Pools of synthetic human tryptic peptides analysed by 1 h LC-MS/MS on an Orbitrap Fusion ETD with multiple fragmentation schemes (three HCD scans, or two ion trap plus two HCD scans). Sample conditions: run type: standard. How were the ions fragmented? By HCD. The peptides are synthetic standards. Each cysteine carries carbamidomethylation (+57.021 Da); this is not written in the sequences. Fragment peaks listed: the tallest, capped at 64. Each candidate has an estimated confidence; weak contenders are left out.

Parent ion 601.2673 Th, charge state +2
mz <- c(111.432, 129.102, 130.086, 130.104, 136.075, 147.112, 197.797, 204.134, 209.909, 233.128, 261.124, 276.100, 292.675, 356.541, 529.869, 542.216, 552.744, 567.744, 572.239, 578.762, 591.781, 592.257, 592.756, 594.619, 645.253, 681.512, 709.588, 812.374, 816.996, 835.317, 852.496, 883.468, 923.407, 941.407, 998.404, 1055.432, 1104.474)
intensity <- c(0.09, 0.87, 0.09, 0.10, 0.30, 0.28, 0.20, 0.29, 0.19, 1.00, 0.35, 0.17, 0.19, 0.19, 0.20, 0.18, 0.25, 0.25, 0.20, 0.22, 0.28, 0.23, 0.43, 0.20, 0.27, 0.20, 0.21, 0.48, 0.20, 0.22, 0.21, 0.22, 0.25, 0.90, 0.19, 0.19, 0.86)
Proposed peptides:
1) PYECREYGK (confidence 0.99)
Chemical formula: C52H76N14O17S
Error: -2.8 ppm
Intensity explained: 63%
Bond coverage: 5 of 8
Measured neutral mass: 1200.520 Da
Residues whose order the peaks leave open: C4-Y7
Peak identities: 129.102 y1-H2O | 130.086 y1-NH3 | 130.104 y1-H2O 13C | 136.075 imm Y | 147.112 y1 | 204.134 y2 | 233.128 a2 | 261.124 b2 | 552.744 y8++ | 592.257 precursor-H2O++ | 592.756 precursor-NH3++ | 812.374 y6 | 923.407 y7-H2O | 941.407 y7 | 998.404 b7 | 1055.432 b8 | 1104.474 y8